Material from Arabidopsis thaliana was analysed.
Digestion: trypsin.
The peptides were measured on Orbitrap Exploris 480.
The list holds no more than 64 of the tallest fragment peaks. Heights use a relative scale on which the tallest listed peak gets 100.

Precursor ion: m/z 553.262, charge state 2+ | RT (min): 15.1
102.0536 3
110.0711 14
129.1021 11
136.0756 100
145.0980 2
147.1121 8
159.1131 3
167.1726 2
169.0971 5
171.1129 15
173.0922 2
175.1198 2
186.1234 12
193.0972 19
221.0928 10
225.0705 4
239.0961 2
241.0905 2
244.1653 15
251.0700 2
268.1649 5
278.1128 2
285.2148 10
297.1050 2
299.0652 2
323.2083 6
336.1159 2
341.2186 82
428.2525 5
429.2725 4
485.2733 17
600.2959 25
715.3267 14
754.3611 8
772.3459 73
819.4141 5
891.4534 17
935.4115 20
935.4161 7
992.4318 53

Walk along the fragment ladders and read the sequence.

Precursor m/z 553.262 at 2+ works out to 1104.509 Da neutral mass.

y series | from C-terminus | start H2O + H+ (19.018):
y1 147.1121: +128.0943 = K
y2 244.1653: +97.0532 = P
y3 341.2186: +97.0533 = P
y4 428.2525: +87.0339 = S
y5 485.2733: +57.0208 = G
y6 600.2959: +115.0226 = perhaps D
y7 715.3267: +115.0308 = D
y8 772.3459: +57.0192 = G
y9 935.4115: +163.0656 = Y
y10 992.4318: +57.0203 = G
Between the last y ion and the whole peptide (MH+): 113.08 = L/I

Sequence with mass gaps: LGYGD[115.0226]GSPPK. L stands for leucine or isoleucine, which have the same mass.

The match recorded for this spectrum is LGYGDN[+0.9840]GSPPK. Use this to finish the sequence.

N[+0.9840] weighs 115.027, for the gap of 115.0226.
Calculated mass 1104.509 Da; observed 1104.509 Da.

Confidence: 99%
Assigned peaks:
y1 147.1121
y2 244.1653
y3 341.2186
y4 428.2525
y5 485.2733
y6 600.2959
y7 715.3267
y8 772.3459
y9 935.4115
y10 992.4318
b2 171.1129
y1-H2O 129.1021
y3-H2O 323.2083
GY-CO internal 193.0972
GY internal 221.0928
GYG internal 278.1128
immonium Y 136.0756